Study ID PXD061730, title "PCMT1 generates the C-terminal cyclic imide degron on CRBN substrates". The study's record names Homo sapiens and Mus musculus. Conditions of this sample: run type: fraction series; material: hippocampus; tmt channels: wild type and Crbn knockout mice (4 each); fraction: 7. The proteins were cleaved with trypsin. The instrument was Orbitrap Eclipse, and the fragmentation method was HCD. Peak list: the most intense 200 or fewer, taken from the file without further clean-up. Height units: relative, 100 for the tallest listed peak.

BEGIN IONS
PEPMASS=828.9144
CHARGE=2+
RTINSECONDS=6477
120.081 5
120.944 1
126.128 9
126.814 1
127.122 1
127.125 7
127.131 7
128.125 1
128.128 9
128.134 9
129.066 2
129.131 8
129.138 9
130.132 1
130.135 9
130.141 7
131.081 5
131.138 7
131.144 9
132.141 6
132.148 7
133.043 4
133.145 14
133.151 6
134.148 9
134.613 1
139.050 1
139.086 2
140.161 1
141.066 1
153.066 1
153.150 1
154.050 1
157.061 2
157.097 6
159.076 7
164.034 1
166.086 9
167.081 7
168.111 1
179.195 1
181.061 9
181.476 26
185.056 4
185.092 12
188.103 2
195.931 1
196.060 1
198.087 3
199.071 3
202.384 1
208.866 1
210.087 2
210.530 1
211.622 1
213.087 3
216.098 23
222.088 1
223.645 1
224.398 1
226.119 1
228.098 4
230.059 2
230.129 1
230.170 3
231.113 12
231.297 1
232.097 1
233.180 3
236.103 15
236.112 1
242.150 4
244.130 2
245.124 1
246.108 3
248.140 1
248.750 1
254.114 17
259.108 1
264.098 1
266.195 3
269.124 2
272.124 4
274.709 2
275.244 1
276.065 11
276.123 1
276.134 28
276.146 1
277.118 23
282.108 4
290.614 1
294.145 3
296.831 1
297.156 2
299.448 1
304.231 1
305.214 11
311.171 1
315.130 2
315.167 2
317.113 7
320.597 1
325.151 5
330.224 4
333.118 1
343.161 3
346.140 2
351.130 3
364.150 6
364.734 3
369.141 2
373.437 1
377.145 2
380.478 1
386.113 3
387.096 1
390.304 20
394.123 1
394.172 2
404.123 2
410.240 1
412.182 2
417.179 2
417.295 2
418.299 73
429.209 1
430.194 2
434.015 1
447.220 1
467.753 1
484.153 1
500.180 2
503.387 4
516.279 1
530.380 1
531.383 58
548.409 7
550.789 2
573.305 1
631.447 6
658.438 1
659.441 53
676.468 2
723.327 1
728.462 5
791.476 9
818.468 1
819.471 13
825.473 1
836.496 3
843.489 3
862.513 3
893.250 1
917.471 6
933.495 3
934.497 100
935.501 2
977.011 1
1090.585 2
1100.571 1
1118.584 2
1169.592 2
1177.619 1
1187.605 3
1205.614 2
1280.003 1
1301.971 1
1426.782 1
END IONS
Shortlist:
- (tmtpro)-LLQC(cam)DPSSASQF - secure
Mods: a TMTpro tag on the N-terminus and carbamidomethylation on C4 | Formula: C65[13C]7H114N16[15N]2O24S | Monoisotopic mass: 1655.8150 Da | Precursor error: -0.4 ppm | Explained intensity: 75% | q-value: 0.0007
Annotated peaks: 166.086: y1, 294.145: y2, 723.327: y7, 418.299: b1, 531.383: b2, 659.441: b3, 819.471: b4, 934.497: b5, 1118.584: b7, 1205.614: b8, 276.134: y2-H2O, 277.118: y2-NH3, 364.150: y3-NH3, 917.471: b5-NH3, 1100.571: b7-H2O, 1187.605: b8-H2O, 390.304: a1, 503.387: a2, 631.447: a3, 791.476: a4, 1090.585: a7, 1177.619: a8, 131.081: int(SA-CO), 141.066: int(SA-H2O), 157.097: int(PS-CO), 159.076: int(SA), 167.081: int(PS-H2O), 185.092: int(PS), 188.103: int(SQ-CO), 198.087: int(SQ-H2O), 213.087: int(DP), 216.098: int(SQ), 228.098: int(SSA-H2O), 242.150: int(LQ), 246.108: int(SSA), 254.114: int(PSS-H2O), 272.124: int(PSS), 276.065: int(C(cam)D), 343.161: int(PSSA), 404.123: int(QC(cam)D), 430.194: int(PSSAS), 120.081: imm F, 133.043: imm C(cam), 305.214: whole tag, 126.128: reporter ion, 127.122: reporter ion, 127.125: reporter ion, 127.131: reporter ion, 128.125: reporter ion, 128.128: reporter ion, 128.134: reporter ion, 129.131: reporter ion, 129.138: reporter ion, 130.132: reporter ion, 130.135: reporter ion, 130.141: reporter ion, 131.138: reporter ion, 131.144: reporter ion, 132.141: reporter ion, 132.148: reporter ion, 133.145: reporter ion, 133.151: reporter ion, 134.148: reporter ion, 935.501: b5 M+1